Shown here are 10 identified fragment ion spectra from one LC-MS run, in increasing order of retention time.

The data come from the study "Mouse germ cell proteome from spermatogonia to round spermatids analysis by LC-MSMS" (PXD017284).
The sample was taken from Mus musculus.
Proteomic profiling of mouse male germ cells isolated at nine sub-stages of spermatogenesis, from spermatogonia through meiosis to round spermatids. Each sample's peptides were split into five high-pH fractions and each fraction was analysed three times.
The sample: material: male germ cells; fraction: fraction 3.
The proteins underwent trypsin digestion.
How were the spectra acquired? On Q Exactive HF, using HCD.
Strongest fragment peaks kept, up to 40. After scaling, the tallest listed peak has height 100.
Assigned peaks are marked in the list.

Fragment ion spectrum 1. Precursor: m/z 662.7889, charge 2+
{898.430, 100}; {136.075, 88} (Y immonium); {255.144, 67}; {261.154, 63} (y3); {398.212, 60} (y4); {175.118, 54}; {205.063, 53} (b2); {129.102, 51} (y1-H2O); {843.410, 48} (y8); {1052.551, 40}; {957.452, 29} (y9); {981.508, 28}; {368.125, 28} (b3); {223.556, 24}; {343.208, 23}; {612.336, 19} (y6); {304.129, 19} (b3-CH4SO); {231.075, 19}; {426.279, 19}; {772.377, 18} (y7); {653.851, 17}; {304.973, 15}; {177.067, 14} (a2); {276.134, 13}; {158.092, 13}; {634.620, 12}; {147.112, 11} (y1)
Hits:
1) M[Oxidation]GYNAC[Carbamidomethyl]TLHGGK	almost certain
Molecular formula: C54H85N17O18S2
Calculated mass: 1323.5700 Da
Precursor error: -5.1 ppm
Matched intensity: 53%
Cleavages seen: 8 of 11
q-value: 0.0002

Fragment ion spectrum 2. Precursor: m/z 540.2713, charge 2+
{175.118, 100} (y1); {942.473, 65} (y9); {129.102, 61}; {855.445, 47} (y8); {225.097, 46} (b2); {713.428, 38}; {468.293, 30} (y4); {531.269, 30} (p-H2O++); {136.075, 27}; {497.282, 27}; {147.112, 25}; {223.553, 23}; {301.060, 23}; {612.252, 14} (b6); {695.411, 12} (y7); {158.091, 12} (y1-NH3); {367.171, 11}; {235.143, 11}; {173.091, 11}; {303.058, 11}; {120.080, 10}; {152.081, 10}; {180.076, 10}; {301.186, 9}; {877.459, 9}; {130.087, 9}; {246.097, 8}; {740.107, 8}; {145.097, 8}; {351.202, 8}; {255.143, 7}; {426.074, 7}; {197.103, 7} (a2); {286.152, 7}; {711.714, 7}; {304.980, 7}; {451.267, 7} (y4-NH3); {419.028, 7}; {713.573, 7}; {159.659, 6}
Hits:
1) HSC[Carbamidomethyl]GGLPPVR	almost certain
Molecular formula: C45H74N16O13S
Calculated mass: 1078.5342 Da
Precursor error: -5.7 ppm
Matched intensity: 47%
Cleavages seen: 5 of 9
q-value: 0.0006

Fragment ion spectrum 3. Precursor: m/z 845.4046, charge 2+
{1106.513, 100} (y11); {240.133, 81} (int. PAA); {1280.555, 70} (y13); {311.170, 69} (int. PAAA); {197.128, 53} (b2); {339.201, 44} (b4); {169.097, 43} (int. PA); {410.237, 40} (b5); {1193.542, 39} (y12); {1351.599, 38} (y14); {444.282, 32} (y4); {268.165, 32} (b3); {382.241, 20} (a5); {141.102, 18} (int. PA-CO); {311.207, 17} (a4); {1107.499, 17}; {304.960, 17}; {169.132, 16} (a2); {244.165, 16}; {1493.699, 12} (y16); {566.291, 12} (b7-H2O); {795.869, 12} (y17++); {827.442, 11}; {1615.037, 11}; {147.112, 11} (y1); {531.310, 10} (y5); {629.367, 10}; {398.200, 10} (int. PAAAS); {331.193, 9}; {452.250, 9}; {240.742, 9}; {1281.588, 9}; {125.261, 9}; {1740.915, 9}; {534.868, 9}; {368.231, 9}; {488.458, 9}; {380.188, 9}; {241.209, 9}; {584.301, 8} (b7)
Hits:
1) VPAAASSPSC[Carbamidomethyl]SGSSPSLK	almost certain
Molecular formula: C69H116N20O27S
Calculated mass: 1688.8039 Da
Precursor error: -5.5 ppm
Matched intensity: 81%
Cleavages seen: 10 of 17
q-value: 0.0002

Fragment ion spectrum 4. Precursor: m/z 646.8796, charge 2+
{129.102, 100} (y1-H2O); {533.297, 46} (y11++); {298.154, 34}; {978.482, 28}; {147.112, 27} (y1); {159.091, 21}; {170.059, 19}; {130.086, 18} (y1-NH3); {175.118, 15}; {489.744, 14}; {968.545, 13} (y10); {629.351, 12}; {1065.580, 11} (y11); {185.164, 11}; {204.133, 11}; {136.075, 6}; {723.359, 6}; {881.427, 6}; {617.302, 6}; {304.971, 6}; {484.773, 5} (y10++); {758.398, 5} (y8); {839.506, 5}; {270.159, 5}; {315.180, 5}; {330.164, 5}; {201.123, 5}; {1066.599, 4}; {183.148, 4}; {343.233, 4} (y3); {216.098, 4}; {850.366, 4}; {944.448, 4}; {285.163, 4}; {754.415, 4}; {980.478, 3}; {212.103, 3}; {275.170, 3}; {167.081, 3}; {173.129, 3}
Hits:
1) KVPPIDAAASPVK	highly likely
Molecular formula: C59H101N15O17
Calculated mass: 1291.7500 Da
Precursor error: -4.1 ppm
Matched intensity: 47%
Cleavages seen: 5 of 12
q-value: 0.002

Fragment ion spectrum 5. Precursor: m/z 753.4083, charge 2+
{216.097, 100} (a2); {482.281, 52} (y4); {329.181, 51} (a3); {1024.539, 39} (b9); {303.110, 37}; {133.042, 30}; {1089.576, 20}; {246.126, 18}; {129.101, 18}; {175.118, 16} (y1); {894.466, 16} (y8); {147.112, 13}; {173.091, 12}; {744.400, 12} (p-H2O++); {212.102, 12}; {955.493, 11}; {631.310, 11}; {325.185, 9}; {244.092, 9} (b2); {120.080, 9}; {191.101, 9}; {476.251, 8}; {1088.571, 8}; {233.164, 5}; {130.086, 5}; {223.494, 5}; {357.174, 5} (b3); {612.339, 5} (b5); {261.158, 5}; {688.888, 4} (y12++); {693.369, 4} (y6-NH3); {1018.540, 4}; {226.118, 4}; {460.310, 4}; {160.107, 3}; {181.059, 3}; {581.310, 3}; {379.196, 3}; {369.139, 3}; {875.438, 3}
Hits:
1) ENLVRPSLDHLGR	almost certain
Molecular formula: C64H108N22O20
Calculated mass: 1504.8110 Da
Precursor error: -6.0 ppm
Matched intensity: 53%
Cleavages seen: 6 of 12
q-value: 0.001

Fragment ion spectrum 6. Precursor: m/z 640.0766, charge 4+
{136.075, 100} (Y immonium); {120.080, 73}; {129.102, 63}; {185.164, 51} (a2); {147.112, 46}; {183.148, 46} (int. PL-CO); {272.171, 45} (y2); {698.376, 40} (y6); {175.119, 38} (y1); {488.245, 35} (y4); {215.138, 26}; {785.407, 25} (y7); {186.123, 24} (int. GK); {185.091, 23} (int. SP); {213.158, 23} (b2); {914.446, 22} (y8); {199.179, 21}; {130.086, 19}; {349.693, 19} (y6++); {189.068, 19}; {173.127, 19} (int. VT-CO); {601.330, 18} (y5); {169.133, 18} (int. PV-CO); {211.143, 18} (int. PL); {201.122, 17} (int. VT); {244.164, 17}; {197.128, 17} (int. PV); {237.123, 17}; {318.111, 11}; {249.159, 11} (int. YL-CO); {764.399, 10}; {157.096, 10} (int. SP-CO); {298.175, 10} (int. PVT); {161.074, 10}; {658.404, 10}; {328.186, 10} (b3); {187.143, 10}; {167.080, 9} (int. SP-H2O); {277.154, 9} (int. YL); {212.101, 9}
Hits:
1) VIDPVTGKPC[Carbamidomethyl]AGTAYLESPLSEPR	highly likely
Molecular formula: C112H181N29O37S
Calculated mass: 2556.2894 Da
Precursor error: -4.7 ppm
Matched intensity: 65%
Cleavages seen: 9 of 23
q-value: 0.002

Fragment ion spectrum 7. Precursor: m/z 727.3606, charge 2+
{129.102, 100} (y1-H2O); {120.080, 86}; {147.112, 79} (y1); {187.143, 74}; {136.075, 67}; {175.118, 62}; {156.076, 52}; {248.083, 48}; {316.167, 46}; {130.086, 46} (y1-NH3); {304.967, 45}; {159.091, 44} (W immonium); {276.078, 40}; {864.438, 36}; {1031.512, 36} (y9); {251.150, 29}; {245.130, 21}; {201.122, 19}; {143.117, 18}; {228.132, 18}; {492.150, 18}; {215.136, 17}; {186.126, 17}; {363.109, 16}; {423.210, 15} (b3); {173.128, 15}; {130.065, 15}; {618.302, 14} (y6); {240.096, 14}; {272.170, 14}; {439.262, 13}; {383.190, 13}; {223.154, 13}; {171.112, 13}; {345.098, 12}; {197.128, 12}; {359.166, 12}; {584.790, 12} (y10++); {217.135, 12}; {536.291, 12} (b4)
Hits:
1) WVHLNWGDEGLK	highly likely
Molecular formula: C68H96N18O18
Calculated mass: 1452.7150 Da
Precursor error: -5.7 ppm
Matched intensity: 29%
Cleavages seen: 5 of 11
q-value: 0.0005

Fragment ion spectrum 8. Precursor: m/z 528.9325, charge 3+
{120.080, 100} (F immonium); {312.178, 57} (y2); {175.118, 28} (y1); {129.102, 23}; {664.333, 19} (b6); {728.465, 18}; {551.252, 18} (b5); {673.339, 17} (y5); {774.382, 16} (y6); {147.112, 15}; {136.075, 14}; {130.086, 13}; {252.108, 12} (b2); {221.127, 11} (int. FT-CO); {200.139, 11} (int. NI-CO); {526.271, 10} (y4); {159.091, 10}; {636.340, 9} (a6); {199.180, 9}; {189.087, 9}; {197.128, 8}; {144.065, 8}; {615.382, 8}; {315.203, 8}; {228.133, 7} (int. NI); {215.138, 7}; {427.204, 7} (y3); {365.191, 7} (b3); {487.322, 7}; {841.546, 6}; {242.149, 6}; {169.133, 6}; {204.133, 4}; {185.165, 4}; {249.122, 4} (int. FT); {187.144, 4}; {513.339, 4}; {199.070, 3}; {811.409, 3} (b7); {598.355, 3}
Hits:
1) HNIEGIFTFVDHR	almost certain
Molecular formula: C72H105N21O20
Calculated mass: 1583.7845 Da
Precursor error: -5.5 ppm
Matched intensity: 63%
Cleavages seen: 10 of 12
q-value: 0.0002
Likely interfering peptide: DTILQLNLK (2+, m/z 529.31): y1 147.112, y4 487.322, y5 615.382, y6 728.465, y7 841.546

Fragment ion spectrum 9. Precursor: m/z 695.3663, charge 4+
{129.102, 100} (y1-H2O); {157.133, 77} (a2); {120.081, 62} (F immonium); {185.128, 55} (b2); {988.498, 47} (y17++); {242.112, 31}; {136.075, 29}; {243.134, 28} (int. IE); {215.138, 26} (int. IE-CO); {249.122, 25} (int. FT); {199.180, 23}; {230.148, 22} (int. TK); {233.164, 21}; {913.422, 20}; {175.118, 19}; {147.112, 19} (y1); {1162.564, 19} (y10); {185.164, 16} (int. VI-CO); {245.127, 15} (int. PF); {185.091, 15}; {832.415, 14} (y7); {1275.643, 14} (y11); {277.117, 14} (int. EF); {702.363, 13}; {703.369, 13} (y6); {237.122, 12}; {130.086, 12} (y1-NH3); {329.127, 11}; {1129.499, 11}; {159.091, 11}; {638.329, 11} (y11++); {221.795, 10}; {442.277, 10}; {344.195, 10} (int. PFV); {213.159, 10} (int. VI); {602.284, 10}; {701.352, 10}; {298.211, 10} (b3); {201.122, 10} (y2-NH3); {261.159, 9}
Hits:
1) ALIEFTKPFVEEVISDKENKENAK	highly likely
Molecular formula: C125H200N30O41
Calculated mass: 2777.4487 Da
Precursor error: -4.5 ppm
Matched intensity: 70%
Cleavages seen: 8 of 23
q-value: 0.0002

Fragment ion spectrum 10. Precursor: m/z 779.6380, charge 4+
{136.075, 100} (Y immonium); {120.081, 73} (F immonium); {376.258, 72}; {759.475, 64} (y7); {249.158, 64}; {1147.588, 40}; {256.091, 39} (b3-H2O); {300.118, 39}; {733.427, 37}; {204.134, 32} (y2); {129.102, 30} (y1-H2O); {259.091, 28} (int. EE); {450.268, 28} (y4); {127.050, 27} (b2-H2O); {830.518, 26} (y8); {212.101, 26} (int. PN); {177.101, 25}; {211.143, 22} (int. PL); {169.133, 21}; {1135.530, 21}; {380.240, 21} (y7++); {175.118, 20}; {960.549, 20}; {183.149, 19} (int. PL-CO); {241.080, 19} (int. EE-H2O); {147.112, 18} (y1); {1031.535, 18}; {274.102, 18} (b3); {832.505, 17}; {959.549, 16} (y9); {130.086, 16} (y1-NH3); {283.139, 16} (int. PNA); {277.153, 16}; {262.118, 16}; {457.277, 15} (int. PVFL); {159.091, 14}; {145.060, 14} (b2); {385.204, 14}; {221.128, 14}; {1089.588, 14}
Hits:
1) GSEEPPVFLEIHYMGSPNATEAPLVFVGK	highly likely
Molecular formula: C143H215N33O43S
Calculated mass: 3114.5372 Da
Precursor error: -4.6 ppm
Matched intensity: 58%
Cleavages seen: 8 of 28
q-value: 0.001
Likely interfering peptide: YLEEERPFAIEQVTGMLLAK (3+, m/z 779.74): b2 277.153, y7 733.427, y9 960.549, y10 1089.588, b9 1135.530